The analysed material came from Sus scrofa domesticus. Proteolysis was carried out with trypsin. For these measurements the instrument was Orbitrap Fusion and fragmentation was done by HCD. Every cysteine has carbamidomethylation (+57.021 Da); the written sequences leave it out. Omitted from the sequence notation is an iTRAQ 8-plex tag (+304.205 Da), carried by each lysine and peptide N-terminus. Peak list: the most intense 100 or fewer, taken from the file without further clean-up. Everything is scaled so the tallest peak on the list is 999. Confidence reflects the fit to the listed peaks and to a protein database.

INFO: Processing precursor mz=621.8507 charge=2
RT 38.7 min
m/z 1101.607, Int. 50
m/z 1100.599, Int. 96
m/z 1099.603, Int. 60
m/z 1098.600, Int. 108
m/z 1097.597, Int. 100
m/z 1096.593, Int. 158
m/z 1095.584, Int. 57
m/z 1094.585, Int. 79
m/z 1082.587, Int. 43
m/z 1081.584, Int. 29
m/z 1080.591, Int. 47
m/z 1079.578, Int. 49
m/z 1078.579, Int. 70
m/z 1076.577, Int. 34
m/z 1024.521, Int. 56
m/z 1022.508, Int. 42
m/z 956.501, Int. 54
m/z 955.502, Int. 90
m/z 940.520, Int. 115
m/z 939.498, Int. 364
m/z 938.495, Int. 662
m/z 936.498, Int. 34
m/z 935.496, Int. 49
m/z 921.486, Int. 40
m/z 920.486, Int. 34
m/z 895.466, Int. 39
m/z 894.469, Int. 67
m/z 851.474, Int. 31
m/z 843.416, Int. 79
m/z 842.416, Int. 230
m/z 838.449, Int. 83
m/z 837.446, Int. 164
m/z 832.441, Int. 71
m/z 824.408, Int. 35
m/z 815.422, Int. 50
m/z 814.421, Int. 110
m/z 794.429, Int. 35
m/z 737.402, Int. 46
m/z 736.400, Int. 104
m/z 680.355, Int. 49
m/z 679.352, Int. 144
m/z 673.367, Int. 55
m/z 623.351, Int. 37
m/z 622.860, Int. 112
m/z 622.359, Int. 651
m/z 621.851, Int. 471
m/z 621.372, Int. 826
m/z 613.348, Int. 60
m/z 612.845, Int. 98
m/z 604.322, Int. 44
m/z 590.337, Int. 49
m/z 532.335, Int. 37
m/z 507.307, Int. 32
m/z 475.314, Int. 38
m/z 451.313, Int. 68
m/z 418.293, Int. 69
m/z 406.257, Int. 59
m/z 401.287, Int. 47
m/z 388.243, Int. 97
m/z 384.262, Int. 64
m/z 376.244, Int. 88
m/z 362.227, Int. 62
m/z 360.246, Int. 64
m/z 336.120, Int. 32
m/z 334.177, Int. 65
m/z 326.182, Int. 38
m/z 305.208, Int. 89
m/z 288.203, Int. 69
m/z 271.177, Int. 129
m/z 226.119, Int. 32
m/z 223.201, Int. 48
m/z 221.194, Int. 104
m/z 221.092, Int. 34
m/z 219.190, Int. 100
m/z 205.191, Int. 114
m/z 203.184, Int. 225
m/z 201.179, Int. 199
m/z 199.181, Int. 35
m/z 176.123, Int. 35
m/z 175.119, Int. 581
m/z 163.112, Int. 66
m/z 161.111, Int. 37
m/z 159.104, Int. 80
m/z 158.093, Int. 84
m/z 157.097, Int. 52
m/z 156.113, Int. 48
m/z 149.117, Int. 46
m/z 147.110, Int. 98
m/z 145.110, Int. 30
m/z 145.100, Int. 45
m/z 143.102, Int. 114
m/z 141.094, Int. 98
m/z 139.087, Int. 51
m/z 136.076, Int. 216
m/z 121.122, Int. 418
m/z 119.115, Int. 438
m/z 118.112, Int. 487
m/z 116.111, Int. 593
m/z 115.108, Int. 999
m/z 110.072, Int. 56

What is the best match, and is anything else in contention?
TTDGYLLR
ID confidence: 99%

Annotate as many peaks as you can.
m/z 115.108: reporter ion
m/z 116.111: reporter ion
m/z 118.112: reporter ion
m/z 119.115: reporter ion
m/z 121.122: reporter ion
m/z 136.076: immonium Y
m/z 158.093: y1-NH3+
m/z 175.119: y1+
m/z 176.123: y1+ 13C
m/z 271.177: y2-NH3+
m/z 288.203: y2+
m/z 334.177: GYL internal
m/z 336.120: DGY internal
m/z 384.262: y3-NH3+
m/z 401.287: y3+
m/z 406.257: b1+
m/z 507.307: b2+
m/z 604.322: b3-H2O+
m/z 612.845: parent-H2O++
m/z 613.348: parent-H2O++ 13C
m/z 621.851: parent++
m/z 679.352: b4+
m/z 680.355: b4+ 13C
m/z 736.400: y6+
m/z 737.402: y6+ 13C
m/z 814.421: a5+
m/z 815.422: a5+ 13C
m/z 824.408: b5-H2O+
m/z 837.446: y7+
m/z 838.449: y7+ 13C
m/z 842.416: b5+
m/z 843.416: b5+ 13C
m/z 955.502: b6+
m/z 956.501: b6+ 13C